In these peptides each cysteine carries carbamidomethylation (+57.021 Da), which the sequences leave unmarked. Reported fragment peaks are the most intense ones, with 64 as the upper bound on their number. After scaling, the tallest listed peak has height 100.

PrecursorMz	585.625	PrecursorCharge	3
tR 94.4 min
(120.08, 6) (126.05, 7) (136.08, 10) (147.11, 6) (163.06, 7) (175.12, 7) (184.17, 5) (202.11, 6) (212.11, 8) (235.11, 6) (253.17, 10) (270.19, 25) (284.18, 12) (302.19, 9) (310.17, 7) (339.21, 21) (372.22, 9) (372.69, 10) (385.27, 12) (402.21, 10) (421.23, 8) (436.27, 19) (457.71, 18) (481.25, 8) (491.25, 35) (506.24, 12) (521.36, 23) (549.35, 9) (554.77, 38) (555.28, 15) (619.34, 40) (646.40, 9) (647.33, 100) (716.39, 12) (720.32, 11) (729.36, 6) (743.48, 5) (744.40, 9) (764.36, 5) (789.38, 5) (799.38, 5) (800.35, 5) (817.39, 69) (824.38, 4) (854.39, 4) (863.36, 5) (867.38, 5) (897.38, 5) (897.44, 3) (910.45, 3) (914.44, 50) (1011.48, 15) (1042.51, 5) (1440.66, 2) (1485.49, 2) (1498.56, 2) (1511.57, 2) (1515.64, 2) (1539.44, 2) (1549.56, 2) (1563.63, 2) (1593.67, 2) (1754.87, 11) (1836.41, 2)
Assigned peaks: 175.12 (y1); 491.25 (y5); 720.32 (y7); 817.39 (y8); 914.44 (y9); 457.71 (y9^2+); 1011.48 (y10); 506.24 (y10^2+); 554.77 (y11^2+); 270.19 (b2); 647.33 (b5); 372.69 (b6^2+); 421.23 (b7^2+); 799.38 (y8-18); 800.35 (y8-17); 253.17 (b2-17); 339.21 (b3-98); 436.27 (b4-98); 549.35 (b5-98); 646.40 (b6-98)
Best match: LRS(ph)PLPPPPNDSASAR
Match confidence: confident
Could also be: -
PTMs: phosphorylation on S3
Calculated monoisotopic mass: 1753.8512 Da
Bonds covered: 8 of 15
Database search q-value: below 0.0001
Residues whose order the peaks leave open: L1-R2, S3-L5, N10-D11, S12-A15

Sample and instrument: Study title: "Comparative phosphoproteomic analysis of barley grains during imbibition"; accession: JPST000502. Sample details: organism: Hordeum vulgare; strain: Golden Promise; material: embryo; extract: phosphopeptide enrichment (HAMMOC, titania). The proteins had been digested by trypsin. Recorded on TripleTOF 5600.